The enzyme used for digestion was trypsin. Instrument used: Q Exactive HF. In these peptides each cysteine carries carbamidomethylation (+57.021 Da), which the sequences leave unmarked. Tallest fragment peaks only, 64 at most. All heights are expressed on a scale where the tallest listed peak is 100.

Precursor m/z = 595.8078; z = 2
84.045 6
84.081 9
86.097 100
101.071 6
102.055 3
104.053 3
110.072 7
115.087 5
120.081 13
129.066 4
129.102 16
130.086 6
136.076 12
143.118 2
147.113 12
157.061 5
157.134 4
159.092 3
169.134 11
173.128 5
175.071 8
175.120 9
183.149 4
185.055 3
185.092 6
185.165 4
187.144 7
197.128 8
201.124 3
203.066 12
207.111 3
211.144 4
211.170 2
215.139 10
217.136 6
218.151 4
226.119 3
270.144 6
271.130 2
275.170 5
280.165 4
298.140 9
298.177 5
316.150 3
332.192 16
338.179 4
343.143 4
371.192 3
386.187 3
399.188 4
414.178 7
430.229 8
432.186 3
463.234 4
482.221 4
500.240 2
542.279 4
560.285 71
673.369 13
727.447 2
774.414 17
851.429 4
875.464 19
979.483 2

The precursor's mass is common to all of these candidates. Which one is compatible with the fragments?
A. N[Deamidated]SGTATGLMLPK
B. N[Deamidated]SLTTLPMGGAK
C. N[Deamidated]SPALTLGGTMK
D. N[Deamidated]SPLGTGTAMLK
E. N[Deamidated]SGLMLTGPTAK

The answer is B. Ion types: b and y; matched: 2 for A, 11 for B, 2 for C, 2 for D and 3 for E.

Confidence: 98%
Ion assignments:
147.113: y1
218.151: y2
275.170: y3
332.192: y4
463.234: y5
560.285: y6
673.369: y7
774.414: y8
875.464: y9
203.066: b2
316.150: b3
129.102: y1-H2O
130.086: y1-NH3
201.124: y2-NH3
185.055: b2-H2O
298.140: b3-H2O
399.188: b4-H2O
500.240: b5-H2O
175.071: a2
101.071: GA-CO internal
129.066: GA internal
183.149: LP-CO internal
187.144: LT-CO internal
197.128: LT-H2O internal
211.144: LP internal
215.139: LT internal
343.143: PMGG internal
414.178: PMGGA internal
84.081: K-NH3 immonium
86.097: L/I immonium
104.053: M immonium